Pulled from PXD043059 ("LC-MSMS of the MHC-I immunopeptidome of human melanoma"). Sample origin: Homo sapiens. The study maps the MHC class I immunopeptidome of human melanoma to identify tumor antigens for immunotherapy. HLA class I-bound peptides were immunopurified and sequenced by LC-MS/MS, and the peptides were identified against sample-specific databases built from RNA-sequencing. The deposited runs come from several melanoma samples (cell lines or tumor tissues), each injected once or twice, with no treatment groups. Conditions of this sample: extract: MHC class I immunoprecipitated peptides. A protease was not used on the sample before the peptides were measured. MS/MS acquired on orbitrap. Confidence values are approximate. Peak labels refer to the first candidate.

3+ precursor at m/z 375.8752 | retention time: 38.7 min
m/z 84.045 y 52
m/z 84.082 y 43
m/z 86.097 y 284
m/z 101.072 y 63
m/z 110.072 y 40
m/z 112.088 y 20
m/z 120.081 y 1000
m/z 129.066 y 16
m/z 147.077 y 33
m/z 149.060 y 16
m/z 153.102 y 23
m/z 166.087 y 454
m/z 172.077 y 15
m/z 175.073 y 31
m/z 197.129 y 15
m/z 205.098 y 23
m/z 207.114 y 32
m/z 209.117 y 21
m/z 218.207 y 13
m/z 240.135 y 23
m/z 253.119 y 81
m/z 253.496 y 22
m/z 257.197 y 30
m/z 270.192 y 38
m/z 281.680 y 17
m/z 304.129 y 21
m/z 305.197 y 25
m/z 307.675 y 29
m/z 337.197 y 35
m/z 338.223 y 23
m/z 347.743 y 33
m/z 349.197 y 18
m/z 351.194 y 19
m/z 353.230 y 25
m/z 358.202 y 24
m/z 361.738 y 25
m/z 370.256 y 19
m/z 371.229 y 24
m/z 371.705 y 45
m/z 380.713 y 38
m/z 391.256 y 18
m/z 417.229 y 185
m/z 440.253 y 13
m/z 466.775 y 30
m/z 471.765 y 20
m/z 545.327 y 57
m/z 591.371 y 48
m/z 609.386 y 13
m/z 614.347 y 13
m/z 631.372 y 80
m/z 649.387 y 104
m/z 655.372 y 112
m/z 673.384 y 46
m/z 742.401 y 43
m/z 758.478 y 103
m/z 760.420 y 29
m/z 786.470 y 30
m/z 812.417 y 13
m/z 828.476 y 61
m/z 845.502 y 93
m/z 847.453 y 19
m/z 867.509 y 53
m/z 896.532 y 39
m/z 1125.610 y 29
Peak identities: immonium F = 120.081 | y1 = 166.087 | immonium L/I = 86.097 | b3 = 417.229 | b5-H2O = 655.372 | a6 = 758.478 | y2 = 253.119 | immonium Q = 101.072 | b4 = 545.327 | immonium Q-NH3 = 84.045 | b5 = 673.384 | immonium K-NH3 = 84.082 | b8-CH4SO = 896.532 | b2 = 270.192 | b5^2 = 337.197 | internal SS-CO = 147.077 | internal SS = 175.073 | b6 = 786.470 | prec = 1125.610 | b3-CH4SO = 353.230 | b3^2 = 209.117 | b8-H2O^2 = 471.765 | immonium R-NH3 = 112.088 | b5-CH4SO = 609.386
Suggested sequence: RLM[Oxidation]KQISSF
Estimated probability: 0.99
Formula: C49H84N14O14S
Calculated monoisotopic mass: 1124.6012 Da
Precursor error: +2.3 ppm
Matched intensity: 69%
Bond coverage: 7 of 8
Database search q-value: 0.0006
Order not fixed by the main ion series: R1-L2